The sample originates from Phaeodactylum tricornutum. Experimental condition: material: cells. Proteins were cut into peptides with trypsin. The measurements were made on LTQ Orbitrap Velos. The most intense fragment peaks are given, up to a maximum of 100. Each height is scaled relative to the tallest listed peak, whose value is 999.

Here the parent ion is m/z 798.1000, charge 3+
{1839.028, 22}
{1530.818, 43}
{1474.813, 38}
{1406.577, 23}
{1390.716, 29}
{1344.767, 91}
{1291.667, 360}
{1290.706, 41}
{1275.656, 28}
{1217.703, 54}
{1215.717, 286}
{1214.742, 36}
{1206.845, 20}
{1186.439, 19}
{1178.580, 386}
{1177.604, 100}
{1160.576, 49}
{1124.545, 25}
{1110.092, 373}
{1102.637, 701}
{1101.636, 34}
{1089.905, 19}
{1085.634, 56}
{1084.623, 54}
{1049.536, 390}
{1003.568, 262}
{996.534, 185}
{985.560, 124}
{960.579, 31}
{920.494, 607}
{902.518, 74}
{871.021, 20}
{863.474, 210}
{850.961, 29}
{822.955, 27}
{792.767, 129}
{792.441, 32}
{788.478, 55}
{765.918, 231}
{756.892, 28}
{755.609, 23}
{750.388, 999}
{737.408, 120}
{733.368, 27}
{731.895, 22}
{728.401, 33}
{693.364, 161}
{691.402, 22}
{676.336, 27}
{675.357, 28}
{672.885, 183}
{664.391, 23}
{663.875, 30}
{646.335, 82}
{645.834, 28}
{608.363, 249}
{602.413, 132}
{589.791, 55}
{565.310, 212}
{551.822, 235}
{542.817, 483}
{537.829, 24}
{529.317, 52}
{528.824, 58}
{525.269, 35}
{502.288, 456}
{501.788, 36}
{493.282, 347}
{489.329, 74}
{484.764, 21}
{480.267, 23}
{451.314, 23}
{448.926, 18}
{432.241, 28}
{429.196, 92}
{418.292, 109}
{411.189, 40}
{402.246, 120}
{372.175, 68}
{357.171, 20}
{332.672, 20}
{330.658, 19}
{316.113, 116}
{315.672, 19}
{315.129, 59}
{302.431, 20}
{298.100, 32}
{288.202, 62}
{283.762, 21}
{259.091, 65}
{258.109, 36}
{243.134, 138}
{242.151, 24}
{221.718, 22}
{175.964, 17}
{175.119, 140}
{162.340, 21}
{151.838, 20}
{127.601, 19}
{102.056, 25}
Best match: (itraq8)-IAIADNTVIQEGLGQYNIR - very likely
Formula: C98[13C]7H174N29[15N]O33
Calculated monoisotopic mass: 2391.3065 Da
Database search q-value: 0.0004
Source protein: 60S ribosomal protein L7 (PTTT1_LOCUS23247, A0A8J9T5X0)
Protein's organism: Phaeodactylum tricornutum
Annotated peaks: y1 = 175.12, y2 = 288.20, y3 = 402.25, y4 = 565.31, y5 = 693.36, y6 = 750.39, y7 = 863.47, y7²⁺ = 432.24, y8 = 920.49, y9 = 1049.54, y9²⁺ = 525.27, y10 = 1177.60, y11²⁺ = 645.83, b1 = 418.29, b2 = 489.33, b3 = 602.41, b5 = 788.48, b6 = 902.52, b7 = 1003.57, b8 = 1102.64, b9 = 1215.72, y5-NH3 = 676.34, y6-NH3 = 733.37, y10-NH3 = 1160.58, b7-H2O = 985.56, b8-H2O = 1084.62, b8-NH3 = 1085.63, precursor-NH3³⁺ = 792.44, int(IQ) = 242.15, int(QE) = 258.11, int(QEG) = 315.13, immonium E = 102.06